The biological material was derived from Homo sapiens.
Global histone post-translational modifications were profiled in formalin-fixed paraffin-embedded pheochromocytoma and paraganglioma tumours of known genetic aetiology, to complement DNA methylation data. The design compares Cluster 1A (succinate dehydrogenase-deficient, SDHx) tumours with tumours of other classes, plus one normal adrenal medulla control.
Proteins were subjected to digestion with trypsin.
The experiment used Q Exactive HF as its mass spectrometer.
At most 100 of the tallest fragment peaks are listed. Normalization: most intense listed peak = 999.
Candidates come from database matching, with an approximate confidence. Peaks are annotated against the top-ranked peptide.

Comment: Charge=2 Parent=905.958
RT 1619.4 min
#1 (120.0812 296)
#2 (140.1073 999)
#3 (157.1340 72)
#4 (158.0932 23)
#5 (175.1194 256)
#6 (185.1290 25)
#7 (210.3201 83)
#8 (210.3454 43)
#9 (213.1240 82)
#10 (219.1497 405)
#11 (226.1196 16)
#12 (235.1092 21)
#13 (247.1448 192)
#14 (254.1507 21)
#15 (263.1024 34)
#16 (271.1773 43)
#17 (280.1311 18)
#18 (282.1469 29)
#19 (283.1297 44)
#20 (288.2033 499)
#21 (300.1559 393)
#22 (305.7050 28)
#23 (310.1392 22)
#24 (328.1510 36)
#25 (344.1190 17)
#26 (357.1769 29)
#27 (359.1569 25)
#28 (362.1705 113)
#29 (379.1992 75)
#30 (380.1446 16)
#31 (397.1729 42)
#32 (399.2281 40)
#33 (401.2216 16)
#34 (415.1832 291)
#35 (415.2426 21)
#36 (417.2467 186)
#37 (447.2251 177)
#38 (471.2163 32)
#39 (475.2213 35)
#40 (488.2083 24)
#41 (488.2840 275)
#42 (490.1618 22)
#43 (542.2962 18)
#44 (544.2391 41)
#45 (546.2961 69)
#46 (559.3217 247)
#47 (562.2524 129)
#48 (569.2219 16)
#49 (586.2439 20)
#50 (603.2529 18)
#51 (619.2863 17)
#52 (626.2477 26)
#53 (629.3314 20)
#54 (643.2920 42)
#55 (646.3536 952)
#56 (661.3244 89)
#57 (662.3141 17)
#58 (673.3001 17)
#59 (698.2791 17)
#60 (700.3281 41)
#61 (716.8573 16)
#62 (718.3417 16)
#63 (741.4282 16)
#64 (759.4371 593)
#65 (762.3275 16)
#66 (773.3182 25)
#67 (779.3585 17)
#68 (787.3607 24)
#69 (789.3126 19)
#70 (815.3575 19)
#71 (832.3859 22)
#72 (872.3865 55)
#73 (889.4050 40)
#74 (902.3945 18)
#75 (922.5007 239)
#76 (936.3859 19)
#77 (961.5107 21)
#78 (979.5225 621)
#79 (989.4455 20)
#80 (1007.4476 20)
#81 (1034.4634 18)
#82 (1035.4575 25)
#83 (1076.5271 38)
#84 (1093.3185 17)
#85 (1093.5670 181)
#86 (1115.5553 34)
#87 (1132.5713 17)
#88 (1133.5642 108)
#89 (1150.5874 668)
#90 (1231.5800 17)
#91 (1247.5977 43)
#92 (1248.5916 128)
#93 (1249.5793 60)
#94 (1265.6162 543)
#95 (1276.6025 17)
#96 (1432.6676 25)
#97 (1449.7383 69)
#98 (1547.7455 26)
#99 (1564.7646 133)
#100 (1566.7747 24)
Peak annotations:
y1	175.1194
y2	288.2033
y3	417.2467
y4	488.2840
y5	559.3217
y6	646.3536
y7	759.4371
y8	922.5007
y9	979.5225
y10	1093.5670
y11	1150.5874
y12	1265.6162
y13	1449.7383
y14	1564.7646
b2	247.1448
b3	362.1705
b4	546.2961
b5	661.3244
b6	718.3417
b7	832.3859
b8	889.4050
b12++	662.3141
y1-NH3	158.0932
y2-NH3	271.1773
y5-NH3	542.2962
y6-NH3	629.3314
y7-H2O	741.4282
y9-H2O	961.5107
y11-H2O	1132.5713
y11-NH3	1133.5642
y12-H2O	1247.5977
y12-NH3	1248.5916
y13-NH3++	716.8573
y14-NH3	1547.7455
b6-H2O	700.3281
b7-NH3	815.3575
b8-NH3	872.3865
b9-H2O	1034.4634
a2	219.1497
int. FD-CO	235.1092
int. FD	263.1024
int. DK(+56.03)	300.1559
int. DGNG	344.1190
int. K(+56.03)DG	357.1769
int. SAAE	359.1569
int. DK(+56.03)D	415.1832
int. FDK(+56.03)	447.2251
int. FDK(+56.03)D	562.2524
F immonium	120.0812
Leading candidate: VFDK(+56.03)DGNGYISAAELR
Match confidence: strong, 90%
Intensity explained: 77%; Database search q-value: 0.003; Source protein: Calmodulin-1 (CALM1, P0DP23); Position in protein: 92-107; Measured neutral mass: 1809.901 Da; Residues the ladder does not order: V1-F2